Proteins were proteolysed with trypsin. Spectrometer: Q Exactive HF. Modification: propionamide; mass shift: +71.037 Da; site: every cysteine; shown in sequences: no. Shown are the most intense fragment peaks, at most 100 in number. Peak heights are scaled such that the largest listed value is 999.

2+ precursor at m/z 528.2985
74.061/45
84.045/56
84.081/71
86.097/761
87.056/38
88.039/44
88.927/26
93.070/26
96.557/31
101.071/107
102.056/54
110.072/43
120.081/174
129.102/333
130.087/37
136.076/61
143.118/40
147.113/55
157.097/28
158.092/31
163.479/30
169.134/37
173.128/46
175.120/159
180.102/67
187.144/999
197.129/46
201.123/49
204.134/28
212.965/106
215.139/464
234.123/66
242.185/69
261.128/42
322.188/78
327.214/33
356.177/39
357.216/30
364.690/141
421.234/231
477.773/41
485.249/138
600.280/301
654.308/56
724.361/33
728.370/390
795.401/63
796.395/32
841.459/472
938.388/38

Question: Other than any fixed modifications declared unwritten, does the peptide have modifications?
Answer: No, nothing to report.

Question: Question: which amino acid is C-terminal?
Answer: It is arginine (R).

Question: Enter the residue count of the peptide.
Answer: The peptide has 8 residues.

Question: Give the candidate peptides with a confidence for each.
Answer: TIIKDYFR (99%)

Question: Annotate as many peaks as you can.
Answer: 74.061 (a(1)); 84.081 (immonium K-NH3); 86.097 (immonium L/I); 88.039 (immonium D); 120.081 (immonium F); 136.076 (immonium Y); 158.092 (y(1)-NH3); 175.120 (y(1)); 187.144 (a(2)); 197.129 (b(2)-H2O); 215.139 (b(2)); 242.185 (internal IK); 322.188 (y(2)); 356.177 (y(5)-NH3++); 357.216 (internal IKD); 364.690 (y(5)++); 421.234 (y(6)++); 477.773 (y(7)++); 485.249 (y(3)); 600.280 (y(4)); 728.370 (y(5)); 841.459 (y(6))

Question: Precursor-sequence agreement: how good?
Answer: The m/z should be 528.2978 in theory, so the error is +1.2 ppm.